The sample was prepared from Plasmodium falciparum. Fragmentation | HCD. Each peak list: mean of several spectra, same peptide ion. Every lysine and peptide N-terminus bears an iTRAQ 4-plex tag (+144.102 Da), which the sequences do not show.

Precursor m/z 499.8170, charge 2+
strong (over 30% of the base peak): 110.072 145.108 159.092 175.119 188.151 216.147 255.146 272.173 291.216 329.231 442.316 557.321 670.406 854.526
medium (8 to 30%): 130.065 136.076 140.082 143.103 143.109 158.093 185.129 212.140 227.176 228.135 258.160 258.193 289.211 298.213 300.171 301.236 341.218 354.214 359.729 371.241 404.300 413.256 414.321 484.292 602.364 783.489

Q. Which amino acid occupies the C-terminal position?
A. R, arginine.

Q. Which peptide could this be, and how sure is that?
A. AILWVPR [99%]

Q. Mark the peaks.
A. y2-NH3 = 255.146; b1 = 216.147; y2 = 272.173; cleaved tag = 145.108; y1 = 175.119; b3 = 442.316; a1 = 188.151; imm. W = 159.092; b2 = 329.231; y4 = 557.321; y5 = 670.406; y6 = 783.489; int. LW = 300.171; y1-NH3 = 158.093; y3 = 371.241; a2 = 301.236; a3 = 414.321; y3-NH3 = 354.214; int. ILW = 413.256; int. IL = 227.176

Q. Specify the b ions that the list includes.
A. b1, b2 and b3.

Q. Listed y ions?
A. y1, y2, y3, y4, y5 and y6.

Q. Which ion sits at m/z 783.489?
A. mz=783.489; ion=y6; description=the last 6 residues (ILWVPR), charge 1+